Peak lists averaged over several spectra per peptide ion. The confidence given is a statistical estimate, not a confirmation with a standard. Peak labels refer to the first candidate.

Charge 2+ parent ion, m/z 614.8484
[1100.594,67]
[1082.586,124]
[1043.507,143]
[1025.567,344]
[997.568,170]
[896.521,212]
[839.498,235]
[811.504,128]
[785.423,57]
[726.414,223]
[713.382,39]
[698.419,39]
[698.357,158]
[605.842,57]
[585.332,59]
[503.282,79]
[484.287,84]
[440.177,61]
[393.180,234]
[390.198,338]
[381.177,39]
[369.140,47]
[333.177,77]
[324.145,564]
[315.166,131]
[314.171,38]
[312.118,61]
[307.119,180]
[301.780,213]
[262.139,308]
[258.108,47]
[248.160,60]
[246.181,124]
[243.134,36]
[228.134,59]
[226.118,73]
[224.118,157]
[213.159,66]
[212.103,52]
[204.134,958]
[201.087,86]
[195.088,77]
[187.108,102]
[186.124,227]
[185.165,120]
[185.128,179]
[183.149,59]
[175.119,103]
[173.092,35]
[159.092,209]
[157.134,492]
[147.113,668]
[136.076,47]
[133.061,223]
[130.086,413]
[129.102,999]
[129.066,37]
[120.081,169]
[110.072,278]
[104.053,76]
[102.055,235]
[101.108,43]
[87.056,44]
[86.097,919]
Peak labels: 147.113: y1 | 204.134: y2 | 333.177: y3 | 390.198: y4 | 503.282: y5 | 213.159: b2 | 484.287: b4 | 726.414: b6 | 839.498: b7 | 896.521: b8 | 1025.567: b9 | 1082.586: b10 | 129.102: y1-18 | 130.086: y1-17 | 186.124: y2-18 | 187.108: y2-17 | 315.166: y3-18 | 185.165: a2 | 698.419: a6 | 811.504: a7 | 997.568: a9 | 605.842: prec-18^2 | 243.134: EL internal | 86.097: imm. L/I | 101.108: imm. K | 102.055: imm. E
What it could be: {"IVRDELLGEGK": 0.99}
Theoretical neutral mass: 1227.6823 Da; Cleavages seen: 7 of 10; Stretches of unproven order: I1-V2, R3-D4, E5-L6

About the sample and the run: Sampled organism(s): Escherichia coli. Precursor fragmentation: HCD.